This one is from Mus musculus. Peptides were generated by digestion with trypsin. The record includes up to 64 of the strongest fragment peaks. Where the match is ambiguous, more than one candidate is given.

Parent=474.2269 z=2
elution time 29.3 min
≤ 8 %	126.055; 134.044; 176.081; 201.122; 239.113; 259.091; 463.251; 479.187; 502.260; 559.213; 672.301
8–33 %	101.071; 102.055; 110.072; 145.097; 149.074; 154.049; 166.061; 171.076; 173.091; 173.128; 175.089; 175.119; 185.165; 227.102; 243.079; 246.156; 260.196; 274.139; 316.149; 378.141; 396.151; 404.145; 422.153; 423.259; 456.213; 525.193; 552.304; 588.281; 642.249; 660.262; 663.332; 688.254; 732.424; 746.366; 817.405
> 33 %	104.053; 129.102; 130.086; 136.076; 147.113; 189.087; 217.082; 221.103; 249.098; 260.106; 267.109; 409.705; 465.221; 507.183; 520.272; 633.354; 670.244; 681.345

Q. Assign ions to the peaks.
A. 102.055 is a1, 110.072 is imm. H, 129.102 is y1-18, 130.086 is y1-17, 136.076 is imm. Y, 147.113 is y1, 239.113 is a2, 249.098 is b2-18, 259.091 is EE internal, 260.196 is y2, 267.109 is b2, 378.141 is b3-18, 396.151 is b3, 404.145 is EEY-18 internal, 409.705 is y6(2+), 422.153 is EEY internal, 423.259 is y3, 465.221 is prec-18(2+), 507.183 is b4-18, 525.193 is b4, 552.304 is y4, 559.213 is HEEY internal, 660.262 is a5, 663.332 is y5-18, 670.244 is b5-18, 681.345 is y5, 688.254 is b5

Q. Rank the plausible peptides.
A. EHEEYLK (0.99)

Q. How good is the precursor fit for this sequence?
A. Calculated m/z: 474.2271; error: -0.4 ppm.

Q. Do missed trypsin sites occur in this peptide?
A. Count: 0.